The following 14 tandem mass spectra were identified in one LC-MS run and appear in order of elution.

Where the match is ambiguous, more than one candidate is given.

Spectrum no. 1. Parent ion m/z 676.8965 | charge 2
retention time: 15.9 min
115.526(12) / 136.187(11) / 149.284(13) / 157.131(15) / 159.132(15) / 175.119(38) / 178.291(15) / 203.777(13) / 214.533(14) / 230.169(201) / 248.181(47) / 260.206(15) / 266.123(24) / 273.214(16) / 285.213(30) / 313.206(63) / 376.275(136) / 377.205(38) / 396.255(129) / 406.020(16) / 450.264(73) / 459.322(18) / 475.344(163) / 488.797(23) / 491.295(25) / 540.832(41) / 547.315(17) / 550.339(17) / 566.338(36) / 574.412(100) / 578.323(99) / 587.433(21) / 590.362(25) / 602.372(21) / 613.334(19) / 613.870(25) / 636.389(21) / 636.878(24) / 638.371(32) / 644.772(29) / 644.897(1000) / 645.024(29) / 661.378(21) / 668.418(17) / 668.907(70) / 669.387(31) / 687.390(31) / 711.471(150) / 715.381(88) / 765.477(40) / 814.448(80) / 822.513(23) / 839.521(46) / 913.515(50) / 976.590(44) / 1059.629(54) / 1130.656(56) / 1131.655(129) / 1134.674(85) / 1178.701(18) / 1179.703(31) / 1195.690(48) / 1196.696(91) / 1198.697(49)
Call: [TMT6plex]-M[Oxidation]HQHVVK[TMT6plex]
Estimated confidence: 99%
Peak labels:
mz,ion
376.275,y1 +K[TMT6plex]
475.344,y2 +V
574.412,y3 +V
711.471,y4 +H
839.521,y5 +Q
976.590,y6 +H
488.797,y6++
377.205,b1 +[TMT6plex]-M[Oxidation]
450.264,b2-CH4SO
578.323,b3-CH4SO
715.381,b4-CH4SO
814.448,b5-CH4SO
913.515,b6-CH4SO
644.897,precursor-CH4SO++
230.169,cleaved tag

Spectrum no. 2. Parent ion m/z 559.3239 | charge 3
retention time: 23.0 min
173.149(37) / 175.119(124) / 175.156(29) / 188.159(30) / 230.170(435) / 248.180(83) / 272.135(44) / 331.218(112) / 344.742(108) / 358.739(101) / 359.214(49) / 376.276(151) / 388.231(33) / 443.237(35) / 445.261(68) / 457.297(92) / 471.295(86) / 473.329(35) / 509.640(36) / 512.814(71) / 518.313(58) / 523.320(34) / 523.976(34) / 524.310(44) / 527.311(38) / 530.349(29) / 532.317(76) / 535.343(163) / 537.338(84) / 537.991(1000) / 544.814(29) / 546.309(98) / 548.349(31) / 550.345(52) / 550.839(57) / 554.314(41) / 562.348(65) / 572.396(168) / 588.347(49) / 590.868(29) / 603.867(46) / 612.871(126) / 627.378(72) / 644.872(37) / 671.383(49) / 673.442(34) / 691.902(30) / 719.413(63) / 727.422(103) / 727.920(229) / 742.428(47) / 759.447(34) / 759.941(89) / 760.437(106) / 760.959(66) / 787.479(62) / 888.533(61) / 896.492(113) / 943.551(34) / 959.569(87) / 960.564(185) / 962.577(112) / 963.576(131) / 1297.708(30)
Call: [TMT6plex]-EK[TMT6plex]PQM[Oxidation]VTVNR
Estimated confidence: 90%
Peak labels:
mz,ion
175.119,y1 +R
388.231,y3 +VN
588.347,y5 +VT
359.214,b1 +[TMT6plex]-E
358.739,b2++ +K[TMT6plex]
471.295,b4++ +PQ
544.814,b5++ +M[Oxidation]
644.872,b7++ +VT
272.135,y2-NH3
671.383,y6-CH4SO
896.492,y8-CH4SO
742.428,b9-H2O++
331.218,a1
537.991,precursor-CH4SO+++
230.170,cleaved tag

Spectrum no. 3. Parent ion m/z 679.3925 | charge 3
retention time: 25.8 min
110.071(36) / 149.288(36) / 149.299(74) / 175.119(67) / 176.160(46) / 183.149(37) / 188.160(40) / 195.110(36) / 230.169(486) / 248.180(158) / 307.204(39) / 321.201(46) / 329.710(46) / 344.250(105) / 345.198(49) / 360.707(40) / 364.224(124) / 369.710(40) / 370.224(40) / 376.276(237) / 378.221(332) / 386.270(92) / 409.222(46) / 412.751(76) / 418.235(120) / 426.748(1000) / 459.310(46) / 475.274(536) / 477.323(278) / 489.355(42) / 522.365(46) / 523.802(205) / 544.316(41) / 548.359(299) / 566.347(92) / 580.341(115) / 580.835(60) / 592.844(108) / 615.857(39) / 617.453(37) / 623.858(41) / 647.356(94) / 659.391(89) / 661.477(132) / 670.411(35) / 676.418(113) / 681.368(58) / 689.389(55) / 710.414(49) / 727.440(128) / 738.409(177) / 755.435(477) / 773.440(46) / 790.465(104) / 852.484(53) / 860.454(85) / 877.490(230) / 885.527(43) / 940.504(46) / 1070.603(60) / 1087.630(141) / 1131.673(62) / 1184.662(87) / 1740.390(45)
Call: [TMT6plex]-RPASNPPPISNQATK[TMT6plex]
Estimated confidence: 99%
Peak labels:
mz,ion
376.276,y1 +K[TMT6plex]
477.323,y2 +T
548.359,y3 +A
676.418,y4 +Q
790.465,y5 +N
877.490,y6 +S
1087.630,y8 +PI
544.316,y8++
592.844,y9++ +P
386.270,b1 +[TMT6plex]-R
321.201,b4++ +PAS
755.435,b5 +N
378.221,b5++
852.484,b6 +P
426.748,b6++
475.274,b7++ +P
523.802,b8++ +P
580.341,b9++ +I
623.858,b10++ +S
459.310,y2-H2O
659.391,y4-NH3
329.710,y4-H2O++
773.440,y5-NH3
1070.603,y8-NH3
689.389,y11-H2O++
738.409,b5-NH3
369.710,b5-NH3++
418.235,b6-NH3++
727.440,a5
195.110,internal PP
230.169,cleaved tag

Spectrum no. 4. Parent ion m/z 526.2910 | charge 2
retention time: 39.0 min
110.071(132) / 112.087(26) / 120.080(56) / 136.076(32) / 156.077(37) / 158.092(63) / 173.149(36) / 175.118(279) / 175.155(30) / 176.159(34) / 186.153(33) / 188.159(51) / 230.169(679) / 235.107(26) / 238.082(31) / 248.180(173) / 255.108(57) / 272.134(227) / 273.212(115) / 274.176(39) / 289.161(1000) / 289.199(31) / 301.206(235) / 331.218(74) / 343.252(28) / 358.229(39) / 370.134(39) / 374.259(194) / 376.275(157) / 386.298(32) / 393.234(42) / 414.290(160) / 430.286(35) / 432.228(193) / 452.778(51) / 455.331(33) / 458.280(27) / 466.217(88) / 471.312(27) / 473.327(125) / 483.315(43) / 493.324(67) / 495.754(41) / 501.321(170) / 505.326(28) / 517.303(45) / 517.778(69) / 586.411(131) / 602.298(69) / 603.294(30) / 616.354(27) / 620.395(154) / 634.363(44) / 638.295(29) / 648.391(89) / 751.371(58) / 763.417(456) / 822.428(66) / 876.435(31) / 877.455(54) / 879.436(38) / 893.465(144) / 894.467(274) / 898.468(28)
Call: [TMT6plex]-ALSFDNR
Estimated confidence: 95%
Peak labels:
mz,ion
175.118,y1 +R
289.161,y2 +N
751.371,y6
301.206,b1 +[TMT6plex]-A
414.290,b2 +L
501.321,b3 +S
648.391,b4 +F
763.417,b5 +D
877.455,b6 +N
158.092,y1-NH3
272.134,y2-NH3
483.315,b3-H2O
273.212,a1
386.298,a2
473.327,a3
620.395,a4
517.778,precursor-NH3++
235.107,internal SF
112.087,imm R-NH3
120.080,imm F
230.169,cleaved tag

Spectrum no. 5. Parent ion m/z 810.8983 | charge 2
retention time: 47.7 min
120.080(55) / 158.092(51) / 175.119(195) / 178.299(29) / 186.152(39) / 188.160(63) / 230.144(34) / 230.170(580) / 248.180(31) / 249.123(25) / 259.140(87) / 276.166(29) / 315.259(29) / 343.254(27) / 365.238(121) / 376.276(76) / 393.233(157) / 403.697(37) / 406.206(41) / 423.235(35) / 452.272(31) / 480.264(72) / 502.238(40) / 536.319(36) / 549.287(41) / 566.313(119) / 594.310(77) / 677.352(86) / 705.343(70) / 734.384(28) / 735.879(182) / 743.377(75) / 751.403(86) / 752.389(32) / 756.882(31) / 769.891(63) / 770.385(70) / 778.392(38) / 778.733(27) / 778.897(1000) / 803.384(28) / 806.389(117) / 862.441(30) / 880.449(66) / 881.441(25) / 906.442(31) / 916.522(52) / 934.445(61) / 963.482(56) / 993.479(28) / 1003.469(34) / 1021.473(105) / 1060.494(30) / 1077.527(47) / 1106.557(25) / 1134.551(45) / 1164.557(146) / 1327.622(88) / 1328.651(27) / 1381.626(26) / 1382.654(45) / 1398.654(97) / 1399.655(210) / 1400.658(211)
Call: [TMT6plex]-YSNM[Oxidation]EQSLFTR
Estimated confidence: 99%
Peak labels:
mz,ion
175.119,y1 +R
276.166,y2 +T
423.235,y3 +F
536.319,y4 +L
751.403,y6 +QS
880.449,y7 +E
393.233,b1 +[TMT6plex]-Y
480.264,b2 +S
594.310,b3 +N
158.092,y1-NH3
259.140,y2-NH3
406.206,y3-NH3
734.384,y6-NH3
862.441,y7-H2O
963.482,y8-CH4SO
1077.527,y9-CH4SO
1164.557,y10-CH4SO
806.389,b5-CH4SO
934.445,b6-CH4SO
1021.473,b7-CH4SO
1327.622,b9-H2O
365.238,a1
452.272,a2
566.313,a3
778.897,precursor-CH4SO++
120.080,imm F
230.170,cleaved tag

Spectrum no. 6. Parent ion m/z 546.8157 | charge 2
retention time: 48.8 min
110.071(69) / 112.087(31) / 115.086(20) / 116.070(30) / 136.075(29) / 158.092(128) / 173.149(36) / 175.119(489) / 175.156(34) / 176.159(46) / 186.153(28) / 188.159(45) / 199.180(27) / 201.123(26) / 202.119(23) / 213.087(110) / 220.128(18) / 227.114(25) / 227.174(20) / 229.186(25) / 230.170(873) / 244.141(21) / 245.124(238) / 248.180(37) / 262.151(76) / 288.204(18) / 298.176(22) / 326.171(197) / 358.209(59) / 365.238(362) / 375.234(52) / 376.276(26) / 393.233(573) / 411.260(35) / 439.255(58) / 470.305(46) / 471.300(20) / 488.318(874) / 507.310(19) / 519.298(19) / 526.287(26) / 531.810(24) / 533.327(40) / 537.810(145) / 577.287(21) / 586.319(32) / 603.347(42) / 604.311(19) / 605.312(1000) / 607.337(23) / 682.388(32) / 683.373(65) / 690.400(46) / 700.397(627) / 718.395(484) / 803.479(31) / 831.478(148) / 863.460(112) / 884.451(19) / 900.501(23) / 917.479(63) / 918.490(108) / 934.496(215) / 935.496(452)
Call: [TMT6plex]-YPDIISR
Estimated confidence: 99%
Peak labels:
mz,ion
175.119,y1 +R
262.151,y2 +S
375.234,y3 +I
488.318,y4 +I
603.347,y5 +D
700.397,y6 +P
393.233,b1 +[TMT6plex]-Y
605.312,b3 +PD
718.395,b4 +I
831.478,b5 +I
158.092,y1-NH3
244.141,y2-H2O
245.124,y2-NH3
358.209,y3-NH3
470.305,y4-H2O
586.319,y5-NH3
682.388,y6-H2O
683.373,y6-NH3
900.501,b6-H2O
365.238,a1
690.400,a4
803.479,a5
537.810,precursor-H2O++
199.180,internal II-CO
201.123,internal IS
213.087,internal PD
227.174,internal II
326.171,internal PDI
439.255,internal PDII
526.287,internal PDIIS
112.087,imm R-NH3
136.075,imm Y
230.170,cleaved tag

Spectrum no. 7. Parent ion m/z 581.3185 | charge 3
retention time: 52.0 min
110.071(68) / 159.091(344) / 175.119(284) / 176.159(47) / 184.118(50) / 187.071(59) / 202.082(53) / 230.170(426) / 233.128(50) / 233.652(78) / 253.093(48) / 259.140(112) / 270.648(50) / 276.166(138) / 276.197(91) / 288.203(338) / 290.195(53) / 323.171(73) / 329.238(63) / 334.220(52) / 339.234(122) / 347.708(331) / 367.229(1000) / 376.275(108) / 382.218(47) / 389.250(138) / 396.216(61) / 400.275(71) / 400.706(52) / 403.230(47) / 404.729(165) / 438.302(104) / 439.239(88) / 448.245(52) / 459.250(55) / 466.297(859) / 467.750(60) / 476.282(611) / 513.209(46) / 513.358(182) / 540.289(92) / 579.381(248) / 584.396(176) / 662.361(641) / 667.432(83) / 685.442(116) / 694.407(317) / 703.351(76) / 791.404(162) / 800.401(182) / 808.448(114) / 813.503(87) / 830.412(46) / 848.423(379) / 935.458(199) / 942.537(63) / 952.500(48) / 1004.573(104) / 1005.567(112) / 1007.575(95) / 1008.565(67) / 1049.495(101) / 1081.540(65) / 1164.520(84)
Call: [TMT6plex]-IGLATAGEPYHDIR
Estimated confidence: 99%
Peak labels:
mz,ion
175.119,y1 +R
288.203,y2 +I
403.230,y3 +D
540.289,y4 +H
270.648,y4++
703.351,y5 +Y
800.401,y6 +P
400.706,y6++
400.275,b2 +[TMT6plex]-IG
513.358,b3 +L
584.396,b4 +A
685.442,b5 +T
813.503,b7 +AG
942.537,b8 +E
667.432,b5-H2O
110.071,imm H
230.170,cleaved tag

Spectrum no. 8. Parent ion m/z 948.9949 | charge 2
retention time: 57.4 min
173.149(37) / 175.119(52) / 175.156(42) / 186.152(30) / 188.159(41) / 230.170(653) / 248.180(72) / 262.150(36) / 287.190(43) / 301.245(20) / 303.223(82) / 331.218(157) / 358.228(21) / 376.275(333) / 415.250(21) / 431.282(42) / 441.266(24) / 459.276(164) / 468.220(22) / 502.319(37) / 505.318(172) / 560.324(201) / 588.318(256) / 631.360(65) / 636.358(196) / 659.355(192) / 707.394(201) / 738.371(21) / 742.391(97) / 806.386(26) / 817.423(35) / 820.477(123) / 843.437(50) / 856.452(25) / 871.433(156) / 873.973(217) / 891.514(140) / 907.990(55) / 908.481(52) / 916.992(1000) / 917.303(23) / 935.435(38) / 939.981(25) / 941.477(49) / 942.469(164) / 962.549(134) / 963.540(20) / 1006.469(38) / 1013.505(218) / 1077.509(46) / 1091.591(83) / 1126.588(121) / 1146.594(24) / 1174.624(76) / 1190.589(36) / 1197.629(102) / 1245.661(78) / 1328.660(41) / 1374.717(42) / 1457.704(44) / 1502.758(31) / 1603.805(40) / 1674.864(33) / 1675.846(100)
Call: [TMT6plex]-TQEAM[Oxidation]EAALAMEK[TMT6plex]
Estimated confidence: 99%
Peak labels:
mz,ion
376.275,y1 +K[TMT6plex]
505.318,y2 +E
636.358,y3 +M
707.394,y4 +A
820.477,y5 +L
891.514,y6 +A
962.549,y7 +A
1091.591,y8 +E
331.218,b1 +[TMT6plex]-T
459.276,b2 +Q
588.318,b3 +E
659.355,b4 +A
806.386,b5 +M[Oxidation]
935.435,b6 +E
1006.469,b7 +A
1077.509,b8 +A
1190.589,b9 +L
1174.624,y9-CH4SO
1245.661,y10-CH4SO
1374.717,y11-CH4SO
441.266,b2-H2O
742.391,b5-CH4SO
871.433,b6-CH4SO
942.469,b7-CH4SO
1013.505,b8-CH4SO
1126.588,b9-CH4SO
1197.629,b10-CH4SO
1328.660,b11-CH4SO
1457.704,b12-CH4SO
303.223,a1
431.282,a2
560.324,a3
631.360,a4
916.992,precursor-CH4SO++
939.981,precursor-H2O++
230.170,cleaved tag

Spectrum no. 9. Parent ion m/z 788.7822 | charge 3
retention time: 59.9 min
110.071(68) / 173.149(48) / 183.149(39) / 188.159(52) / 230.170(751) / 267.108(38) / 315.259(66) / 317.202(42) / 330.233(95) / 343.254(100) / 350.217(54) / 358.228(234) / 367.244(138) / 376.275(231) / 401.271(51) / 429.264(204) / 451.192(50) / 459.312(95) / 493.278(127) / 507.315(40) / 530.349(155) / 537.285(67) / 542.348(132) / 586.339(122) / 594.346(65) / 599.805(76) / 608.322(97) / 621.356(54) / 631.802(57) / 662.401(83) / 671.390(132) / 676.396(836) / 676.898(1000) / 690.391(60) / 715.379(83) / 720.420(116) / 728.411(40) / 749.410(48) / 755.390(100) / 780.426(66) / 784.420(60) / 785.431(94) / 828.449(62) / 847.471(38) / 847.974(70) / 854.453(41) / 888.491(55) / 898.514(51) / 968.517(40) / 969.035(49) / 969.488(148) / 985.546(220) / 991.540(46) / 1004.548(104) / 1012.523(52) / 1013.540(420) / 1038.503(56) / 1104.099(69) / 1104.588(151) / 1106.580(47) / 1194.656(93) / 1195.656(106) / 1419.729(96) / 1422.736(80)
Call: [TMT6plex]-QALEGGIDPLRPPEANTK[TMT6plex]
Estimated confidence: 99%
Peak labels:
mz,ion
376.275,y1 +K[TMT6plex]
662.401,y4 +ANT
888.491,y6 +PE
985.546,y7 +P
493.278,y7++
676.396,y10++ +PLR
847.471,y14++
358.228,b1 +[TMT6plex]-Q
429.264,b2 +A
542.348,b3 +L
671.390,b4 +E
728.411,b5 +G
785.431,b6 +G
898.514,b7 +I
1013.540,b8 +D
690.391,b11++ +PLR
459.312,y2-H2O
968.517,y7-NH3
330.233,a1
401.271,a2
367.244,internal PLR
230.170,cleaved tag
676.898,y10++ isotope
847.974,y14++ isotope

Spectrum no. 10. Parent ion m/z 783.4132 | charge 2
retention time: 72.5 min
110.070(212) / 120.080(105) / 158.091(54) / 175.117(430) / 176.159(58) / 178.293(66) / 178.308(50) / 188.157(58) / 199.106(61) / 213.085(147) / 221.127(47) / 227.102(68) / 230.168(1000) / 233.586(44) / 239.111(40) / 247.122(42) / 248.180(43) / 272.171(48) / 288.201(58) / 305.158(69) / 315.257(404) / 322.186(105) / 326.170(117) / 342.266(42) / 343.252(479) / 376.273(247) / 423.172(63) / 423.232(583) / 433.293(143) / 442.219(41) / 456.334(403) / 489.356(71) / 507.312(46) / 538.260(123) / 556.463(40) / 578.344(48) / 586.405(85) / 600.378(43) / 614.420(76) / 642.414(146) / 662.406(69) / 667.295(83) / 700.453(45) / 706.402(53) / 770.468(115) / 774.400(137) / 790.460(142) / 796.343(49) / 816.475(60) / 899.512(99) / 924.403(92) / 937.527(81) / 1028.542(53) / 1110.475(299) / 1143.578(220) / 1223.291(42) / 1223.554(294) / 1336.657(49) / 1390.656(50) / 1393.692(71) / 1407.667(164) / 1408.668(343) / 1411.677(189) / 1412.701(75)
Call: [TMT6plex]-IIWQEEDTFR
Estimated confidence: 99%
Peak labels:
mz,ion
175.117,y1 +R
322.186,y2 +F
423.232,y3 +T
538.260,y4 +D
667.295,y5 +E
796.343,y6 +E
924.403,y7 +Q
1110.475,y8 +W
1223.554,y9 +I
343.252,b1 +[TMT6plex]-I
456.334,b2 +I
642.414,b3 +W
770.468,b4 +Q
899.512,b5 +E
1028.542,b6 +E
1143.578,b7 +D
158.091,y1-NH3
305.158,y2-NH3
315.257,a1
614.420,a3
774.400,precursor-H2O++
120.080,imm F
230.168,cleaved tag

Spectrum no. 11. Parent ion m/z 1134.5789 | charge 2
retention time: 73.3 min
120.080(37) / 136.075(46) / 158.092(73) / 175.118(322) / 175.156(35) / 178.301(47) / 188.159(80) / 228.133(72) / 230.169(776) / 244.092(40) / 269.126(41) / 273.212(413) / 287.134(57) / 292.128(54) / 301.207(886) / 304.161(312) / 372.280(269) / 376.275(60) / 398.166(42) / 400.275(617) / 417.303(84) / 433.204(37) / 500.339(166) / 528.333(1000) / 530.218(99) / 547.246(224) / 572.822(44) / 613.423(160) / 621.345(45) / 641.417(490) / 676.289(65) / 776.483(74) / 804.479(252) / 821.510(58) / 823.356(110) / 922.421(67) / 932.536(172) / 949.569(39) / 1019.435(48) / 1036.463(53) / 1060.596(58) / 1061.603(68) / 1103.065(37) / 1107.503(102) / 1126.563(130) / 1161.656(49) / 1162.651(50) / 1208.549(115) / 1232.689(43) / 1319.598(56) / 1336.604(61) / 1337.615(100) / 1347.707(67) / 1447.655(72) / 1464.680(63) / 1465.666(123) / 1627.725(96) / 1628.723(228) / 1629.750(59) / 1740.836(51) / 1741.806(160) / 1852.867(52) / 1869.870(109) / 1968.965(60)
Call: [TMT6plex]-AVQLYQQTANVFENEER
Estimated confidence: 99%
Peak labels:
mz,ion
175.118,y1 +R
304.161,y2 +E
433.204,y3 +E
547.246,y4 +N
676.289,y5 +E
823.356,y6 +F
922.421,y7 +V
1036.463,y8 +N
1107.503,y9 +A
1208.549,y10 +T
1336.604,y11 +Q
1464.680,y12 +Q
1627.725,y13 +Y
301.207,b1 +[TMT6plex]-A
400.275,b2 +V
528.333,b3 +Q
641.417,b4 +L
804.479,b5 +Y
932.536,b6 +Q
1060.596,b7 +Q
1232.689,b9 +TA
158.092,y1-NH3
287.134,y2-NH3
530.218,y4-NH3
1019.435,y8-NH3
273.212,a1
372.280,a2
500.339,a3
613.423,a4
776.483,a5
228.133,internal VQ
244.092,internal EN
292.128,internal YQ
120.080,imm F
136.075,imm Y
230.169,cleaved tag
1061.603,b7 isotope

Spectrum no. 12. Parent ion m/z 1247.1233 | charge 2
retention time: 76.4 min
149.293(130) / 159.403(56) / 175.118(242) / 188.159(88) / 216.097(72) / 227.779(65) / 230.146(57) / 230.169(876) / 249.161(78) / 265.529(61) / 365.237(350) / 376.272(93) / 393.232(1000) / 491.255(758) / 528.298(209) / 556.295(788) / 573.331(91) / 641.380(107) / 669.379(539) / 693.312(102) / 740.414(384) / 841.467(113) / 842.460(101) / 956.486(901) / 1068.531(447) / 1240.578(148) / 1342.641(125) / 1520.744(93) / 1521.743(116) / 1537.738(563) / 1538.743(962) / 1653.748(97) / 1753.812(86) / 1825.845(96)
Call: [TMT6plex]-YYLATDPVTGDLYVSDTNTR
Estimated confidence: 99%
Peak labels:
mz,ion
175.118,y1 +R
491.255,y4 +TNT
693.312,y6 +SD
1068.531,y9 +LYV
1240.578,y11 +GD
1537.738,y14 +PVT
1753.812,y16 +TD
393.232,b1 +[TMT6plex]-Y
556.295,b2 +Y
669.379,b3 +L
740.414,b4 +A
841.467,b5 +T
956.486,b6 +D
365.237,a1
528.298,a2
641.380,a3
216.097,internal TN
230.169,cleaved tag
1538.743,y14 isotope

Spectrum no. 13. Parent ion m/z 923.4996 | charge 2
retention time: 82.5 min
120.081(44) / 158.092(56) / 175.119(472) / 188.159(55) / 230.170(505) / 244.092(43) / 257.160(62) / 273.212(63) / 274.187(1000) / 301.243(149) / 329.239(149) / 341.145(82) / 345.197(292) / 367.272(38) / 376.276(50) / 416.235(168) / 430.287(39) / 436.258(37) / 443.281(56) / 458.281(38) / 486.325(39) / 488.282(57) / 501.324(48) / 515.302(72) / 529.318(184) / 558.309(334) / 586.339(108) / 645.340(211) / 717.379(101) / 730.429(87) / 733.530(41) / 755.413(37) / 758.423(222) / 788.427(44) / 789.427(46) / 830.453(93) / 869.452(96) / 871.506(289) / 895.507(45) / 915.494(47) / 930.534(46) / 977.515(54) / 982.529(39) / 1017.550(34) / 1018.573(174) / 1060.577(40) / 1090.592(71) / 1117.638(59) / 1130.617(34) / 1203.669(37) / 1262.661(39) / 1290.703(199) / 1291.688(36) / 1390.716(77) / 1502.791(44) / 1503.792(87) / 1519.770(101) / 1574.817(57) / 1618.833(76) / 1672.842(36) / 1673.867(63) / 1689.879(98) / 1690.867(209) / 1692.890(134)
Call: [TMT6plex]-DLGAMIVEQGTVLDR
Estimated confidence: 99%
Peak labels:
mz,ion
175.119,y1 +R
788.427,y7
345.197,b1 +[TMT6plex]-D
458.281,b2 +L
515.302,b3 +G
586.339,b4 +A
717.379,b5 +M
158.092,y1-NH3
430.287,a2
230.170,cleaved tag

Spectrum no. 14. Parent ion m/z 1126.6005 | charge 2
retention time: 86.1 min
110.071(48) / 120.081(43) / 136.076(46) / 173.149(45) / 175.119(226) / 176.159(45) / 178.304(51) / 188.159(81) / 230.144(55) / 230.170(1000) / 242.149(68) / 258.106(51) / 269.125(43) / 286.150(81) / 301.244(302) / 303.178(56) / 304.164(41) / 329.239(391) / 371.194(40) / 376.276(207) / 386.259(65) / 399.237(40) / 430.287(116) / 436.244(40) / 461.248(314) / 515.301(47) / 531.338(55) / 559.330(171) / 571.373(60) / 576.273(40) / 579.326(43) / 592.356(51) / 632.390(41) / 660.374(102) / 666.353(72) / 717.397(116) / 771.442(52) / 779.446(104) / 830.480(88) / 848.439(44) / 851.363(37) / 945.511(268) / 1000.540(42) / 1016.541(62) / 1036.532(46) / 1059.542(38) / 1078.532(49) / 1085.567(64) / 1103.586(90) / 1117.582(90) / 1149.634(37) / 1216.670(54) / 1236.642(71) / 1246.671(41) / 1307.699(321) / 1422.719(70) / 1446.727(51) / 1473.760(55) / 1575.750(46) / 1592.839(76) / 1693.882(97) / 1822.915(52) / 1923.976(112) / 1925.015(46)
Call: [TMT6plex]-VTETGLDASLQELSYLQR
Estimated confidence: 99%
Peak labels:
mz,ion
175.119,y1 +R
303.178,y2 +Q
579.326,y4 +YL
666.353,y5 +S
779.446,y6 +L
1036.532,y8 +QE
1149.634,y9 +L
1236.642,y10 +S
1307.699,y11 +A
1422.719,y12 +D
1592.839,y14 +GL
1693.882,y15 +T
1822.915,y16 +E
1923.976,y17 +T
329.239,b1 +[TMT6plex]-V
430.287,b2 +T
559.330,b3 +E
660.374,b4 +T
717.397,b5 +G
830.480,b6 +L
945.511,b7 +D
1016.541,b8 +A
1103.586,b9 +S
1216.670,b10 +L
1473.760,b12 +QE
286.150,y2-NH3
399.237,y3-NH3
1085.567,b9-H2O
301.244,a1
531.338,a3
1117.582,precursor-H2O++
242.149,internal LQ
371.194,internal LQE
136.076,imm Y
230.170,cleaved tag

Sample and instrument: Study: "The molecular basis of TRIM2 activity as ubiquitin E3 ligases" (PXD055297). Organisms in this study: Homo sapiens and Mus musculus. The sample: method: TMT isobaric labelling, high pH reversed-phase fractionation, nanoLC-MS/MS DDA; fraction: fraction 11. Protease used: trypsin. Spectra were acquired by HCD fragmentation.